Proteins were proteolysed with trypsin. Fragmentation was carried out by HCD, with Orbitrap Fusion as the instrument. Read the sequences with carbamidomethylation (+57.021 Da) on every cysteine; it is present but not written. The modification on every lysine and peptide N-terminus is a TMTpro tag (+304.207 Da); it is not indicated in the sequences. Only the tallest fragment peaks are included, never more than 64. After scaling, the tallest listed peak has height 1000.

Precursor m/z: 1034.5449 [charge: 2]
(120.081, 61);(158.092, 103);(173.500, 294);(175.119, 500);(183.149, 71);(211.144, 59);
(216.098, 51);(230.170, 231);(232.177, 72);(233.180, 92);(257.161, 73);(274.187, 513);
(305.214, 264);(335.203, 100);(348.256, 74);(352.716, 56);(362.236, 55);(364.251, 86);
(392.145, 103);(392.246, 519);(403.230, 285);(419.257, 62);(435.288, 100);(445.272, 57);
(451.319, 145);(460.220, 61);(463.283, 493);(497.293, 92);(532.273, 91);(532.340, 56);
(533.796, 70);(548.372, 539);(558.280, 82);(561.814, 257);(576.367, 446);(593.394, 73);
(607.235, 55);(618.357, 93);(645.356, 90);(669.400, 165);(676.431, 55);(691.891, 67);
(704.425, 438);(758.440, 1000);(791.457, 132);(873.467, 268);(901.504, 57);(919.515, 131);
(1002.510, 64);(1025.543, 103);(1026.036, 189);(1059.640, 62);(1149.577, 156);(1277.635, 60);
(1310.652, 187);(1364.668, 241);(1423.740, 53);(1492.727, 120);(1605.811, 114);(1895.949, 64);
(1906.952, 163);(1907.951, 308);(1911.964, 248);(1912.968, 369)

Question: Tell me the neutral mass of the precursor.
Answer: It comes to 2067.075 Da, via (m/z − 1.00728) × 2.

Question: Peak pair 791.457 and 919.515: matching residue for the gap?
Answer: A residue mass of 128.059, that of glutamine (Q), matches the observed gap of 128.058.

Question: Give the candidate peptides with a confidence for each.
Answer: SALQSQFEDLLEEVR
Estimated probability: 99%

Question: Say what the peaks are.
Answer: imm. F at 120.081, y1-NH3 at 158.092, y1 at 175.119, int. QS at 216.098, y2-NH3 at 257.161, y2 at 274.187, intact tag at 305.214, a1 at 364.251, int. FED at 392.145, b1 at 392.246, y3 at 403.230, a2 at 435.288, b2-H2O at 445.272, b2 at 463.283, y4 at 532.273, a3 at 548.372, b3 at 576.367, y5 at 645.356, a4 at 676.431, b4 at 704.425, y6 at 758.440, b5 at 791.457, y7 at 873.467, b6-H2O at 901.504, b6 at 919.515, y8 at 1002.510, precursor-H2O^2 at 1025.543, precursor-NH3^2 at 1026.036, y9 at 1149.577, y10 at 1277.635, b9 at 1310.652, y11 at 1364.668, b10 at 1423.740, y12 at 1492.727, y13 at 1605.811

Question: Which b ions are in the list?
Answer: b1, b2, b3, b4, b5, b6, b9 and b10.